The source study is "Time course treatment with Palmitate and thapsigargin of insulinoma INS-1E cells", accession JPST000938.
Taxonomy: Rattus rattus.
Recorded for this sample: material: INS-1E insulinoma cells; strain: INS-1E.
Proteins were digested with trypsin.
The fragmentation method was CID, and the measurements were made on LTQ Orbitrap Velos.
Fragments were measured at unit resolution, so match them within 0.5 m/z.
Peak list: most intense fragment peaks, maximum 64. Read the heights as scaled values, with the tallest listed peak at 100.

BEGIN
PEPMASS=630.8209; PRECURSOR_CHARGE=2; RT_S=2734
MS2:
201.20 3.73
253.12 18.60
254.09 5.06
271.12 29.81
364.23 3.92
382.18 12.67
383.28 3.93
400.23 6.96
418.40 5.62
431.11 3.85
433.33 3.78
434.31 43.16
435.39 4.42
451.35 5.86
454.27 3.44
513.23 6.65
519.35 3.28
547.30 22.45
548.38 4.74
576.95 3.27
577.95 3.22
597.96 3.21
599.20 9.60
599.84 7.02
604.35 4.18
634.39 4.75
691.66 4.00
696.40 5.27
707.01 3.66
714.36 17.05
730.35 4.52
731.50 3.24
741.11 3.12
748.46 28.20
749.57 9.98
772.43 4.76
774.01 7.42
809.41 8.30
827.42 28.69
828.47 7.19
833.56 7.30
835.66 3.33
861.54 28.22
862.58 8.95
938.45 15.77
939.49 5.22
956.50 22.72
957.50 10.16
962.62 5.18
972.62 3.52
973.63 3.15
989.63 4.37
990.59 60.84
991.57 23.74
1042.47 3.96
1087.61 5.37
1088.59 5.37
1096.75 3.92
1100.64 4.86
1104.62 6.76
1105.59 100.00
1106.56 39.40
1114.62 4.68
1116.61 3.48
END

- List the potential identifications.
    [iTRAQ8plex]-ELSNLEDH [0.99]

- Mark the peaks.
  253.12 -> y2-H2O, 271.12 -> y2, 382.18 -> y3-H2O, 383.28 -> y3-H2O isotope, 400.23 -> y3, 434.31 -> b1, 435.39 -> b1 isotope, 513.23 -> y4, 519.35 -> a2, 547.30 -> b2, 548.38 -> b2 isotope, 634.39 -> b3, 696.40 -> y6-H2O, 714.36 -> y6, 730.35 -> b4-H2O, 748.46 -> b4, 749.57 -> b4 isotope, 809.41 -> y7-H2O, 827.42 -> y7, 828.47 -> y7 isotope, 833.56 -> a5, 861.54 -> b5, 862.58 -> b5 isotope, 962.62 -> a6, 972.62 -> b6-H2O, 990.59 -> b6, 991.57 -> b6 isotope, 1087.61 -> b7-H2O, 1088.59 -> b7-NH3, 1105.59 -> b7, 1106.56 -> b7 isotope

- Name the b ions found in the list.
  b1, b2, b3, b4, b5, b6 and b7.

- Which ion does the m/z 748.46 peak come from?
  You are looking at b4 at m/z 748.46, which corresponds to the first 4 residues (ELSN), charge 1+.